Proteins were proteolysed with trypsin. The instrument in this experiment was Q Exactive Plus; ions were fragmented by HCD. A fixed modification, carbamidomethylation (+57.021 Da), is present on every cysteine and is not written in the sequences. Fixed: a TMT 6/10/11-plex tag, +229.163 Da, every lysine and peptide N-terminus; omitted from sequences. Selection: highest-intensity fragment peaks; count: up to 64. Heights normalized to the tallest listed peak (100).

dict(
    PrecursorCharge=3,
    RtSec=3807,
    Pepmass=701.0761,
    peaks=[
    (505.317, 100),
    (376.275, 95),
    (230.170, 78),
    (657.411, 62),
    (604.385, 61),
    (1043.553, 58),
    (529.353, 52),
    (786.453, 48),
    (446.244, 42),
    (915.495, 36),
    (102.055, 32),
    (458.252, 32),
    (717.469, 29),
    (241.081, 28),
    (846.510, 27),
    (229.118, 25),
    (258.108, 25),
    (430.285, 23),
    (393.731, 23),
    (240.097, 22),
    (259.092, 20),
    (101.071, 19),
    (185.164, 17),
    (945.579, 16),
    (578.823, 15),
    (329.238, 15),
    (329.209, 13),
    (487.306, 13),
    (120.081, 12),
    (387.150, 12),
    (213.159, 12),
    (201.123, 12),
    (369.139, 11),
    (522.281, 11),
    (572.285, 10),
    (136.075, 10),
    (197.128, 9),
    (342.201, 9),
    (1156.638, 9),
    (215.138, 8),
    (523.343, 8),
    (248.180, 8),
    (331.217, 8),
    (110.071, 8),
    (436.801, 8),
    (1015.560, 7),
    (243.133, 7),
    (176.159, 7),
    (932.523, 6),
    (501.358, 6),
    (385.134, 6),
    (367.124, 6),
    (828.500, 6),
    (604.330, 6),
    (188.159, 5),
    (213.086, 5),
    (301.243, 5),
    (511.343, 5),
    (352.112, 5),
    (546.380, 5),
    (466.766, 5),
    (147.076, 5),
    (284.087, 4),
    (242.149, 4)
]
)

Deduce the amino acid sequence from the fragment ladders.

The precursor sits at m/z 701.0761 with charge 3+, so the neutral mass is 2100.206 Da.

In the y series, reading runs from the C-terminus and begins at water plus a proton (19.018):
y1 376.275: +357.257 = K(+229.16)
y2 505.317: +129.042 = E
y3 604.385: +99.068 = V
y4 717.469: +113.084 = L/I
y5 846.510: +129.041 = E
y6 945.579: +99.069 = V
From: last y ion; to: whole peptide (MH+); difference: 1155.63 = a gap that this step does not resolve

b-ion ladder, read starting at the N-terminus, from a single proton (1.007):
b1 329.238: +328.231 = V with the terminal +229.16
b2 430.285: +101.047 = T
b3 529.353: +99.068 = V
b4 657.411: +128.058 = Q
b5 786.453: +129.042 = E
b6 915.495: +129.042 = E
b7 1043.553: +128.058 = Q
b8 1156.638: +113.085 = L/I

Match: VTVQEEQIVELVEK, calculated mass 2100.208 Da. The steps do not tell L from I, so the letters chosen there are not shown by the ladders.

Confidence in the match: 99%
Fragment assignments: 376.275 [y(1)+]; 505.317 [y(2)+]; 604.385 [y(3)+]; 717.469 [y(4)+]; 846.510 [y(5)+]; 945.579 [y(6)+]; 329.238 [b(1)+]; 430.285 [b(2)+]; 529.353 [b(3)+]; 657.411 [b(4)+]; 786.453 [b(5)+]; 915.495 [b(6)+]; 1043.553 [b(7)+]; 1156.638 [b(8)+]; 487.306 [y(2)-H2O+]; 828.500 [y(5)-H2O+]; 511.343 [b(3)-H2O+]; 301.243 [a(1)+]; 501.358 [a(3)+]; 1015.560 [a(7)+]; 185.164 [internal IV-CO]; 201.123 [internal TV]; 213.159 [internal IV]; 215.138 [internal EL-CO]; 229.118 [internal VE]; 240.097 [internal QE-H2O]; 241.081 [internal EE-H2O]; 242.149 [internal QI]; 243.133 [internal EL]; 258.108 [internal QE]; 259.092 [internal EE]; 342.201 [internal IVE]; 369.139 [internal QEE-H2O]; 387.150 [internal QEE]; 101.071 [imm Q]; 102.055 [imm E]; 230.170 [whole tag]